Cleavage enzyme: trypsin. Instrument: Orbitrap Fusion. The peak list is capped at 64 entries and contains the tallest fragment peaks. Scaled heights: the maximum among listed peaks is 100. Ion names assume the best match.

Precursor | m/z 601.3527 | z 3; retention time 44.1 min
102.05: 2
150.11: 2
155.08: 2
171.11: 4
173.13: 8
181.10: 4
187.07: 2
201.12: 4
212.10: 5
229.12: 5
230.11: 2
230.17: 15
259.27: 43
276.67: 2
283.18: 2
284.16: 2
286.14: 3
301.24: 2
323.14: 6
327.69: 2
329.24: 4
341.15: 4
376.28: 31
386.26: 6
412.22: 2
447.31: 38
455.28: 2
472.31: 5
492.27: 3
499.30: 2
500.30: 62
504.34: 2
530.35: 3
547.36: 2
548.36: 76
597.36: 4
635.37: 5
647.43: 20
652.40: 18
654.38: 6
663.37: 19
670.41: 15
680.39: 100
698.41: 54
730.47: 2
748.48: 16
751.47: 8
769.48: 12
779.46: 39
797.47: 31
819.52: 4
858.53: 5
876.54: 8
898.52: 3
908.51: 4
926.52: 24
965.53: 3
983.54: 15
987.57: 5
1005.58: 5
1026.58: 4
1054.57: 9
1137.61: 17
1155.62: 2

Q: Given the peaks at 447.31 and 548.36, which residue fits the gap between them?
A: The spacing of 101.05 matches threonine (T), whose residue mass is 101.05.

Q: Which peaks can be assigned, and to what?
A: y1 = 376.28 | y2 = 447.31 | y3 = 548.36 | y4 = 647.43 | y5 = 748.48 | y6 = 819.52 | y7 = 876.54 | y8 = 1005.58 | b1 = 329.24 | b2 = 386.26 | b3 = 500.30 | b4 = 597.36 | b5 = 698.41 | b6 = 797.47 | b7 = 926.52 | b8 = 983.54 | b9 = 1054.57 | b10 = 1155.62 | y3-H2O = 530.35 | y5-H2O = 730.47 | y7-H2O = 858.53 | y8-H2O = 987.57 | b5-H2O = 680.39 | b6-H2O = 779.46 | b7-H2O = 908.51 | b8-H2O = 965.53 | b10-H2O = 1137.61 | a1 = 301.24 | a3 = 472.31 | a5 = 670.41 | a6 = 769.48 | a7 = 898.52 | a9 = 1026.58 | int(TV-CO) = 173.13 | int(EG) = 187.07 | int(TV) = 201.12 | int(NP) = 212.10 | int(VE) = 229.12 | int(GAT) = 230.11 | int(VEG) = 286.14 | int(NPTV) = 412.22 | immonium E = 102.05 | intact tag = 230.17

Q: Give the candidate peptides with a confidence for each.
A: (+229.16)-VGNPTVEGATVTAK(+229.16) (confident, 99%)

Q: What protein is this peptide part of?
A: Large ribosomal subunit protein bL21 (rplU, P26908), residues 48 to 61.

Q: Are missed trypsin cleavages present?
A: Zero.